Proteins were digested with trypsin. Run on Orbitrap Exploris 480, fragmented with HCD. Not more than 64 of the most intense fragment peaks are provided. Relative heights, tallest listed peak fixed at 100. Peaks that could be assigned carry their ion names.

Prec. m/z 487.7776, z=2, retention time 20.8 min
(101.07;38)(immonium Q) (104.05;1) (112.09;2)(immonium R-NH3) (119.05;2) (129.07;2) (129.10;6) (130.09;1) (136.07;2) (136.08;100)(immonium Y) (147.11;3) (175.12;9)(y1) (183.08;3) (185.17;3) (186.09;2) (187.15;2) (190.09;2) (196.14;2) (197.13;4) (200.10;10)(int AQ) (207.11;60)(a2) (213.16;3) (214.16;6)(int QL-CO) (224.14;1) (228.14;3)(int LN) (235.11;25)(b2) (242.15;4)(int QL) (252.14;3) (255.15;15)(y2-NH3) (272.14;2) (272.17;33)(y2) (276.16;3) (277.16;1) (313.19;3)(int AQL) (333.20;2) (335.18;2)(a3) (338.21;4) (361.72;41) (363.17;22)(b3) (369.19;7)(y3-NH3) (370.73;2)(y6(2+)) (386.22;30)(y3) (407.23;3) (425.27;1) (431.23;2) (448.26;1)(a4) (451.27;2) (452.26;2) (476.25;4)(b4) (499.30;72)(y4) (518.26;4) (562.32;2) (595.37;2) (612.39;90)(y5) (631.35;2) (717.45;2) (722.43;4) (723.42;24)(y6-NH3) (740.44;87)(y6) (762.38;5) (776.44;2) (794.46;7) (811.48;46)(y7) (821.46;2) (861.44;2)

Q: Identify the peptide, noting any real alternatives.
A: YAQLLNPR, almost certain, 99%

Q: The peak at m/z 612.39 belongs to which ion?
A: The annotation at m/z 612.39 is y5, which stands for the last 5 residues (LLNPR), charge 1+.

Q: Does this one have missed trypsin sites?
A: There are none.

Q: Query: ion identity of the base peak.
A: The peak at m/z 136.08 is the ion immonium Y, which here means the immonium ion of tyrosine.